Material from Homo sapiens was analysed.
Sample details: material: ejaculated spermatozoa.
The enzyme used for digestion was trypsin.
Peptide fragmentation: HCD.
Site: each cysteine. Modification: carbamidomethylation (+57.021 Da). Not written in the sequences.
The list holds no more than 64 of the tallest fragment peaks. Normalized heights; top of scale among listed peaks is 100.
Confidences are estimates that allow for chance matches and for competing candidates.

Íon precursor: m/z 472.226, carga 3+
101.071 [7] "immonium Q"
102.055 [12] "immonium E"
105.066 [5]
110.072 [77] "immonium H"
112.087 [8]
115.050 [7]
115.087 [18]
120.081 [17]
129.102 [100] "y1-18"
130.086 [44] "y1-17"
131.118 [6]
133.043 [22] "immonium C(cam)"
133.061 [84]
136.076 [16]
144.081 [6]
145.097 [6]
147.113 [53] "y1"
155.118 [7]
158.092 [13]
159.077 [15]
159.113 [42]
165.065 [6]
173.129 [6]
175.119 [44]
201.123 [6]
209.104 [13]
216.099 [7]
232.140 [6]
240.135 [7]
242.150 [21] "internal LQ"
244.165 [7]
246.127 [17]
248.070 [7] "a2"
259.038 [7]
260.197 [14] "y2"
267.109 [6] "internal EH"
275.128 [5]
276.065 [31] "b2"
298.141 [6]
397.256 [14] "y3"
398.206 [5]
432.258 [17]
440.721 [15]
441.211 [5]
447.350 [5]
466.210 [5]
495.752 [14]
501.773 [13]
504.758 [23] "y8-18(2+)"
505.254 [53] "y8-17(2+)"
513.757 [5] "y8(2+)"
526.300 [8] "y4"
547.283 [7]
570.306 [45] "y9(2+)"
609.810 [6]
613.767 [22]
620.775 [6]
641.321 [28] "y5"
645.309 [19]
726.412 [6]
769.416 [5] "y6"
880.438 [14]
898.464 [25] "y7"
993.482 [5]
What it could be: {"DCLQEKDEHIK": "confident, 99%"}
Formula: C58H95N17O22S
Matched intensity: 52%
Backbone bonds with an ion: 9 of 10
Organism: Homo sapiens
Observed mass: 1413.656 Da
Residues the ladder does not order: D1-C2